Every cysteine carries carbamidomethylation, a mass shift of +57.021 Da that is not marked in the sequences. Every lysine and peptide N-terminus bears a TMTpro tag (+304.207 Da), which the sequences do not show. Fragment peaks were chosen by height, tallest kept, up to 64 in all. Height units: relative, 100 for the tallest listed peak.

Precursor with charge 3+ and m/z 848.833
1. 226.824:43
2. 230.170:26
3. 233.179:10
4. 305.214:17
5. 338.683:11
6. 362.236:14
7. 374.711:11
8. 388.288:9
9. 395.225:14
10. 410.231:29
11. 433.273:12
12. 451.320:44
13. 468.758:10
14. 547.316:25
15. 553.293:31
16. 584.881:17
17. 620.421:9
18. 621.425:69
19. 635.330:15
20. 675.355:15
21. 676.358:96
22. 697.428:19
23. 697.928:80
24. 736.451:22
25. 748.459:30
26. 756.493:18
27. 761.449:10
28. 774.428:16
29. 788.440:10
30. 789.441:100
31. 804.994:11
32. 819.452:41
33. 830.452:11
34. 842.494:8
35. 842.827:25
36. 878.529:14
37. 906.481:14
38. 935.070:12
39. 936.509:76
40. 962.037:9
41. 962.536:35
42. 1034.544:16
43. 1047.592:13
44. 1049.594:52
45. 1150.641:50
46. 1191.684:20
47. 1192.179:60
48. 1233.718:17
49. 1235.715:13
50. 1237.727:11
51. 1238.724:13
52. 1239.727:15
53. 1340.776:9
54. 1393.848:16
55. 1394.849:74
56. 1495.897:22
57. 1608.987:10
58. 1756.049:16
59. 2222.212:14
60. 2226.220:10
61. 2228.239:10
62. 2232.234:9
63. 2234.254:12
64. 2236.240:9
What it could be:
1. GANEIFLTPEKDGLK, 99%
Formula: C97[13C]21H193N21[15N]6O33
Theoretical neutral mass: 2543.4781 Da
Intensity explained: 61%
Bonds covered: 12 of 14
Assigned peaks:
  305.214 intact tag
  362.236 b1
  433.273 b2
  451.320 y1
  547.316 b3
  584.881 y5^2
  621.425 y3
  676.358 b4
  697.928 y7^2
  736.451 y4
  748.459 y8^2
  761.449 a5
  774.428 int PEKD
  789.441 b5
  804.994 y9^2
  842.827 precursor-H2O^3
  878.529 y10^2
  935.070 y11^2
  936.509 b6
  962.536 b12^2
  1047.592 b14^2
  1049.594 b7
  1150.641 b8
  1394.849 y7
  1495.897 y8
  1608.987 y9
  1756.049 y10

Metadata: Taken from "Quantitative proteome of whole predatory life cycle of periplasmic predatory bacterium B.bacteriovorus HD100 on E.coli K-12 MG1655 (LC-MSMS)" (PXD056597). The sample material stems from Bdellovibrio bacteriovorus HD100. Experimental condition: strain: HD100 and K-12 MG1655; material: cell pellet; genotype: wild type; medium: Ca/HEPES buffer. Peptides were generated by digestion with trypsin. Instrument: Orbitrap Fusion Lumos.